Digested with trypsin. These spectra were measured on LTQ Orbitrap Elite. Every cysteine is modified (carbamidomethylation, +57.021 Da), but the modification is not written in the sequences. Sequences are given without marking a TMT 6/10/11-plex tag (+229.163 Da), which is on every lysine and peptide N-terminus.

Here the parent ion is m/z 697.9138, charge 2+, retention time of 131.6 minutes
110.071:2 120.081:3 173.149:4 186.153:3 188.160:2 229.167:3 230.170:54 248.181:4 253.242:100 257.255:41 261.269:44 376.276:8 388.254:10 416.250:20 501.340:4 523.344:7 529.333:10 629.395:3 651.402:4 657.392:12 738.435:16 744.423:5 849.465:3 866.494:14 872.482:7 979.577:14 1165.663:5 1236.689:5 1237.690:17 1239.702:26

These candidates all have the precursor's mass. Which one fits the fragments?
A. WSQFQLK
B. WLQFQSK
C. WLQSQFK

C fits best. Matched b and y ions: 3 for A, 7 for B and 11 for C.

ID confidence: very high
Ion assignments: cleaved tag 230.170, b1 416.250, y4 738.435, y6 979.577, y5 866.494, b3 657.392, a1 388.254, b2 529.333, y1 376.276, b5 872.482, y2 523.344, b4 744.423, y3 651.402, a2 501.340, y5-NH3 849.465, a3 629.395, immonium F 120.081